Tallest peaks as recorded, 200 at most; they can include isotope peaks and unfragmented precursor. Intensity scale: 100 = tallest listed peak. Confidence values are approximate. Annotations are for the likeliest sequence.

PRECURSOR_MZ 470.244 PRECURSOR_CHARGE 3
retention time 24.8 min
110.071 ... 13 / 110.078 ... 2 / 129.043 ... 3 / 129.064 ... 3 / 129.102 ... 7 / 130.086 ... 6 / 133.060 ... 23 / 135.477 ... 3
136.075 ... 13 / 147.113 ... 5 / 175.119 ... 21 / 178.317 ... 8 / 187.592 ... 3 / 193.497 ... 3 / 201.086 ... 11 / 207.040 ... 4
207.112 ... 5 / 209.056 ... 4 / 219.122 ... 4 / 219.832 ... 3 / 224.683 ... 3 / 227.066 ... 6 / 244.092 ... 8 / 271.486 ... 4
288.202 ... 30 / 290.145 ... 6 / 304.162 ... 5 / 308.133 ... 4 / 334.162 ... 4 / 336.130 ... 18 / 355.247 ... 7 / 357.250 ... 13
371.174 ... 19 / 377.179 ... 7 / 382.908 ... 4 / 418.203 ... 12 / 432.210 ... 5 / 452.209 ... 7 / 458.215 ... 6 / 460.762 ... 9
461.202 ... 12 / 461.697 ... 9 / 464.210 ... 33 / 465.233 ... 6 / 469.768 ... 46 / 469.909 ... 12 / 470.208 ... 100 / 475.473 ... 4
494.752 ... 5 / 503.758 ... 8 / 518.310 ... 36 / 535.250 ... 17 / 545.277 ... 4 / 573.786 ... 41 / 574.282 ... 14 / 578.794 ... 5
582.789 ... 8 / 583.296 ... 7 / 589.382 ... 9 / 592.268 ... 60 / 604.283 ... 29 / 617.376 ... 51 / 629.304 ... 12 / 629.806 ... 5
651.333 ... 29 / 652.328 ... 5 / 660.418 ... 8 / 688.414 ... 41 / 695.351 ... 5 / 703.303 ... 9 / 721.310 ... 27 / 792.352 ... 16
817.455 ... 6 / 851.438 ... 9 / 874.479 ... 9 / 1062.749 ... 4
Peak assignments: y1+ at 175.12; y2+ at 290.15; y3+ at 377.18; y4+ at 464.21; y5+ at 535.25; y6+ at 592.27; y7+ at 721.31; y8+ at 792.35; b3+ at 355.25; b4+ at 518.31; b5+ at 617.38; b6+ at 688.41; b7+ at 817.46; b8+ at 874.48; y7-H2O+ at 703.30; a5+ at 589.38; a6+ at 660.42; internal GA at 129.06; internal AE at 201.09; Imm-Y at 136.08
Interpretation: RVVYVAEGASSDR (very high)
PTMs: none
Molecular formula: C59H97N19O21
Monoisotopic mass: 1407.7106 Da
Explained intensity: 38%
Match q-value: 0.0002
Protein: Uncharacterized protein (FGENESH: predicted gene_5.152, A0A0K3CHQ5)
Residues: 67-79
Species: Rhodotorula toruloides
Precursor neutral mass: 1407.710 Da
Residues the ladder does not order: R1-V3

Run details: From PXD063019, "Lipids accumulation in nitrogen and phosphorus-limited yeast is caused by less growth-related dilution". The study covers Yarrowia lipolytica and Rhodotorula toruloides. Conditions of this sample: strain: IFO0880; material: cells; method: label-free data-dependent acquisition, Orbitrap Fusion Lumos. Digestion of the proteins employed trypsin. Fragmentation: HCD.